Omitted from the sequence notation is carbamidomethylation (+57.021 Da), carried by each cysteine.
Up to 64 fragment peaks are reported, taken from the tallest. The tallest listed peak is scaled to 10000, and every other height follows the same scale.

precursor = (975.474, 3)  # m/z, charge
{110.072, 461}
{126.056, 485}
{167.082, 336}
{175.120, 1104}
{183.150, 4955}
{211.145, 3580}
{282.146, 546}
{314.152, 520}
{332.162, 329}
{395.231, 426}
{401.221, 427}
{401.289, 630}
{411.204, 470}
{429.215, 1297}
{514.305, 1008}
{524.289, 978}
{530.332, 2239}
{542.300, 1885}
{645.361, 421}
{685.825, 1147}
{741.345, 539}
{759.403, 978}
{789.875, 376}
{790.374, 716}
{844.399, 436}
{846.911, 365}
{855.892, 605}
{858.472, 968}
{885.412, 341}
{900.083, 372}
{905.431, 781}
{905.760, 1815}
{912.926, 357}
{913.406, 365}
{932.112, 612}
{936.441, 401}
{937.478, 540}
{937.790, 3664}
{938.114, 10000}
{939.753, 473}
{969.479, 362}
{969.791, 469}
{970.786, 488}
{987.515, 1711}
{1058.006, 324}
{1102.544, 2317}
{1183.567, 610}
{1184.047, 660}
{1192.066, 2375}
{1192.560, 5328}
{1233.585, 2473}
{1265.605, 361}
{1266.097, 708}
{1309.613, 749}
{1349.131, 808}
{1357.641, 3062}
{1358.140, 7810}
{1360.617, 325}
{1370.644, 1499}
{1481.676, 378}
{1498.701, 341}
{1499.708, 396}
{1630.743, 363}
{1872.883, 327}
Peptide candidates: {"LPPSFPGNKDELMQHMDEVNDELIR": "very high, 99%"}
Calculated monoisotopic mass: 2923.3844 Da
Bond coverage: 16 of 24
Protein: Epidermal growth factor receptor kinase substrate 8-like protein 2 (EPS8L2, Q9H6S3)
Position in protein: 575-599
Species: Homo sapiens
Marked peaks: 110.072 (imm(H)), 175.120 (y1), 183.150 (a2), 211.145 (b2), 282.146 (PPS internal), 314.152 (PSF-H2O internal), 332.162 (PSF internal), 395.231 (b4), 401.289 (y3), 429.215 (PPSF internal), 514.305 (a5), 524.289 (b5-H2O), 530.332 (y4), 542.300 (b5), 645.361 (y5), 685.825 (y11(2+)), 741.345 (y12-NH3(2+)), 759.403 (y6), 858.472 (y7), 905.431 (y23(3+)), 905.760 (y23(3+) 13C), 936.441 (y15(2+)), 969.479 (p-H2O(3+)), 969.791 (p-NH3(3+)), 987.515 (y8), 1058.006 (y17(2+)), 1102.544 (y9), 1192.066 (y20(2+)), 1192.560 (y20(2+) 13C), 1233.585 (y10), 1265.605 (y21(2+)), 1266.097 (y21(2+) 13C), 1349.131 (y23-NH3(2+)), 1357.641 (y23(2+)), 1358.140 (y23(2+) 13C), 1370.644 (y11), 1481.676 (y12-NH3), 1498.701 (y12), 1499.708 (y12 13C)

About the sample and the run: The sample analysed here came from Homo sapiens. Protease for the digest: trypsin. These are HCD spectra.